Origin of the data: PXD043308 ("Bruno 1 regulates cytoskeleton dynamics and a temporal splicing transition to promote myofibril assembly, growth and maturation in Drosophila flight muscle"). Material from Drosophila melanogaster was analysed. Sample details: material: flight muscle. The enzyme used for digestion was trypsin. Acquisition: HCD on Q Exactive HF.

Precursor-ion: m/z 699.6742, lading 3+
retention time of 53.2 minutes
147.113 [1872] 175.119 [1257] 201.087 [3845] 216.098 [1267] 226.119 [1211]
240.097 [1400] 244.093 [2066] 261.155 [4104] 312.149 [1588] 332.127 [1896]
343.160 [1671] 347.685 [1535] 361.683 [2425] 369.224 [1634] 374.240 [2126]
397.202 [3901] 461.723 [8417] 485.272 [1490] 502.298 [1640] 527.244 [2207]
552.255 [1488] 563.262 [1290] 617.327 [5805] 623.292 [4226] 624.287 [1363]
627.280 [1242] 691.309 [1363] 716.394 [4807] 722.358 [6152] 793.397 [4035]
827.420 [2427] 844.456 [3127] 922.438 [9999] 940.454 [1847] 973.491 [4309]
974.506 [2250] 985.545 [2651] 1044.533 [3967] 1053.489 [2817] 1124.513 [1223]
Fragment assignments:
147.113	y1 +K
261.155	y2 +N
374.240	y3 +L
502.298	y4 +Q
617.327	y5 +D
716.394	y6 +V
844.456	y7 +Q
973.491	y8 +E
1044.533	y9 +A
552.255	b4
623.292	b5 +A
312.149	b5++
722.358	b6 +V
361.683	b6++
793.397	b7 +A
397.202	b7++
922.438	b8 +E
461.723	b8++
1053.489	b9 +M
527.244	b9++
1124.513	b10 +A
627.280	b11++ +E
691.309	b12++ +Q
485.272	y4-NH3
827.420	y7-NH3
201.087	AE internal
216.098	DQ-CO internal
244.093	DQ internal
332.127	AEM internal
343.160	QVD internal
Peptide matches:
* [+57.0215]-KHNDAVAEMAEQVDQLNK [0.50]
* K[+57.0215]HNDAVAEMAEQVDQLNK [0.20]
* KH[+57.0215]NDAVAEMAEQVDQLNK [0.05]
* other [0.25]
These differ only in where the modification sits.